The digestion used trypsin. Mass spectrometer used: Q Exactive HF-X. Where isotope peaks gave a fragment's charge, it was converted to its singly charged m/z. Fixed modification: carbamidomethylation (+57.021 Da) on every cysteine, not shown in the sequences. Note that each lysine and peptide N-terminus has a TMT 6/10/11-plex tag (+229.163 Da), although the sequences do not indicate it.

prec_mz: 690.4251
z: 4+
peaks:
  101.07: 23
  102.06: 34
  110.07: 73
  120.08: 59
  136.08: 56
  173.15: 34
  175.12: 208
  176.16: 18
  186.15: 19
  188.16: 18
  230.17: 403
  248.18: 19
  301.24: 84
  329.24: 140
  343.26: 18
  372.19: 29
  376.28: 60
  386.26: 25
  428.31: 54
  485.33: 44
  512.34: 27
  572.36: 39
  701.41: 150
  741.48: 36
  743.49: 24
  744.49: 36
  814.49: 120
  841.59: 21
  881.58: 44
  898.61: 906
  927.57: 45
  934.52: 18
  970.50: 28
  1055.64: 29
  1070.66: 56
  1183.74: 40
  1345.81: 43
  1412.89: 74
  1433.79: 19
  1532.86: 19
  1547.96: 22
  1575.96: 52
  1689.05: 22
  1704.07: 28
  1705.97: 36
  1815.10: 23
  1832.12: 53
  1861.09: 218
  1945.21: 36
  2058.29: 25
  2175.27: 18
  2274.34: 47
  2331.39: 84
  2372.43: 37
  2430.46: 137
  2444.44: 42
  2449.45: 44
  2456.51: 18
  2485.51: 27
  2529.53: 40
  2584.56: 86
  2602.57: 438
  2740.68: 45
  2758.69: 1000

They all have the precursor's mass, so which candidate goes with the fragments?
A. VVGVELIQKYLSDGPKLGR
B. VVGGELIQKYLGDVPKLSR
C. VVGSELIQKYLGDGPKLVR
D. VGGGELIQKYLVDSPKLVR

C, namely VVGSELIQKYLGDGPKLVR.

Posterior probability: 99%
Annotated peaks:
- 2758.69: prec
- 898.61: y6
- 230.17: tag ion
- 1861.09: b13
- 175.12: y1
- 701.41: b5
- 329.24: b1
- 2430.46: y18
- 814.49: b6
- 2584.56: b18
- 301.24: a1
- 2331.39: y17
- 1412.89: b9
- 1070.66: y8
- 136.08: imm Y
- 428.31: b2
- 1832.12: y12
- 1575.96: b10
- 927.57: b7
- 881.58: y6-NH3
- 485.33: b3
- 1183.74: y9
- 572.36: b4
- 2372.43: b16
- 1945.21: y13
- 102.06: imm E
- 1055.64: b8
- 1704.07: y11
- 512.34: int(GPK)
- 2485.51: b17
- 2058.29: y14
- 101.07: imm Q
- 1815.10: y12-NH3
- 1689.05: b11
- 1547.96: a10
- 841.59: y5